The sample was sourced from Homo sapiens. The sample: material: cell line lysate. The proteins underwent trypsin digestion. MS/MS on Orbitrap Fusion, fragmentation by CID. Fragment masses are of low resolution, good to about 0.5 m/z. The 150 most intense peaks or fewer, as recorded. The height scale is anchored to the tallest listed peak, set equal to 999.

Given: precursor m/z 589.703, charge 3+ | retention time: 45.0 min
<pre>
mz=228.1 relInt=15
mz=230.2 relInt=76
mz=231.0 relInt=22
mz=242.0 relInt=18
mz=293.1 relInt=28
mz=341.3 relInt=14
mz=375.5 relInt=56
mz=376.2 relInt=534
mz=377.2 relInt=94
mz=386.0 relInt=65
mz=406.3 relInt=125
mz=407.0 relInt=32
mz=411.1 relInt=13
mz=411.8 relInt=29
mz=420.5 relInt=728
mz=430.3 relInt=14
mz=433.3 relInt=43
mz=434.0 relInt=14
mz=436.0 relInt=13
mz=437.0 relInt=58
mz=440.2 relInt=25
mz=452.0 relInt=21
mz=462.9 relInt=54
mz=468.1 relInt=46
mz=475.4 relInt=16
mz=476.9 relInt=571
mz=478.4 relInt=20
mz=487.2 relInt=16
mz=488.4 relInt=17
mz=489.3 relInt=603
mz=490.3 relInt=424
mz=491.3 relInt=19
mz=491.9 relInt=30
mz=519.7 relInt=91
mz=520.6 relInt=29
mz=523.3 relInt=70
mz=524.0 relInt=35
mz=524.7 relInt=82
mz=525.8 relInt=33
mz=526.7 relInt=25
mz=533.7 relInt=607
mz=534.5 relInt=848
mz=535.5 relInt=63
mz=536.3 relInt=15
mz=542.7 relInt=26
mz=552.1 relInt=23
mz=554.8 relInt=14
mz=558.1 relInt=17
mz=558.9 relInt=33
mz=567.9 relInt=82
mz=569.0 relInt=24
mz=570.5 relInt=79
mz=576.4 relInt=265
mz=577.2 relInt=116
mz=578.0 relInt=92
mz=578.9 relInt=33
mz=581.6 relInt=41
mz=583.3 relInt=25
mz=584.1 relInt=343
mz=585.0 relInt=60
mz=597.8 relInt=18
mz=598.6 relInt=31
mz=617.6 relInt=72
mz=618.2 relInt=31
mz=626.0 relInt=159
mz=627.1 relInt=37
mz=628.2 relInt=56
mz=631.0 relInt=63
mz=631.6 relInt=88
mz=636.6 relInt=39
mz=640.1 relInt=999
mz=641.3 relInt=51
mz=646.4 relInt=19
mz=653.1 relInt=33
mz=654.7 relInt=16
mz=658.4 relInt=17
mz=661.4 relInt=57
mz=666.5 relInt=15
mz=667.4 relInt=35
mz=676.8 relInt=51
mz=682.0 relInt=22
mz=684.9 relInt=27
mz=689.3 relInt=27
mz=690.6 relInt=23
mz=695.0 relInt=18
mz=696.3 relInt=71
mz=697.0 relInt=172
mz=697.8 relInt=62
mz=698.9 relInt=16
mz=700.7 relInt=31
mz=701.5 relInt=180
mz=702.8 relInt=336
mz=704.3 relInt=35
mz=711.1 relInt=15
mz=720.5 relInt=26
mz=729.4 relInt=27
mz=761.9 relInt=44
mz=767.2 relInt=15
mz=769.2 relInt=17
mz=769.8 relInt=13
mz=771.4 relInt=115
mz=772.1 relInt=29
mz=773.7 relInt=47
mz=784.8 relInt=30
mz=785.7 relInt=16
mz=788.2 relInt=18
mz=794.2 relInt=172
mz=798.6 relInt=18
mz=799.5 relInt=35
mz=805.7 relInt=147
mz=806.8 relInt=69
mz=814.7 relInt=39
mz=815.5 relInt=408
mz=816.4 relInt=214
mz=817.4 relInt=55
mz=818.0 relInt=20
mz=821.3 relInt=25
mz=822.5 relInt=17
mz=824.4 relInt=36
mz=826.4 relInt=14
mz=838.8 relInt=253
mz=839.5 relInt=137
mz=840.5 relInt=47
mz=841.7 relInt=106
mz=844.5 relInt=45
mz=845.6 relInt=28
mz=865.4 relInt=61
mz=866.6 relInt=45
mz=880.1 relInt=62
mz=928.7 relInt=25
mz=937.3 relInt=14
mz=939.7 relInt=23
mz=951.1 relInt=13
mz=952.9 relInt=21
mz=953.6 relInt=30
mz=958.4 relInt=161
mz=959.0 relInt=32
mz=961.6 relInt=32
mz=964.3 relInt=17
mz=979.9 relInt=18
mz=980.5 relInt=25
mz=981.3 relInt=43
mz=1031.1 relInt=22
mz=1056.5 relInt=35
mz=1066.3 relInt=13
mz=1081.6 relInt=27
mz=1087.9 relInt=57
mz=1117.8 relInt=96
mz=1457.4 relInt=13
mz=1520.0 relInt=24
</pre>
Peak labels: y1 +K[+229.1629] (376.2); y2 +L (489.3); y4 +IV (701.5); y5 +N (815.5); y6 +I (928.7); b5 (839.5); b5(2+) (420.5); b6(2+) +I (476.9); b9(2+) +NIV (640.1); b7-H2O(2+) or y7-NH3(2+) (524.7); y7(2+) or b7(2+) (533.7); p-H2O(3+) (584.1); y5 13C (816.4); b5 13C (840.5)
Suggested sequence: [+229.1629]-FLPDHINIVLK[+229.1629]
Match probability: 99%
Mods: a TMT 6/10/11-plex tag on the N-terminus and a TMT 6/10/11-plex tag on K11
Chemical formula: C79[13C]8H141N17[15N]2O19
Share of listed intensity explained: 42%
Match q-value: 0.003
Source protein: NudC domain-containing protein 1 (NUDCD1, Q96RS6)
Species: Homo sapiens
Neutral mass: 1766.087 Da
Specificity: one end was not made by the enzyme
Residues the ladder does not order: F1-H5, I8-V9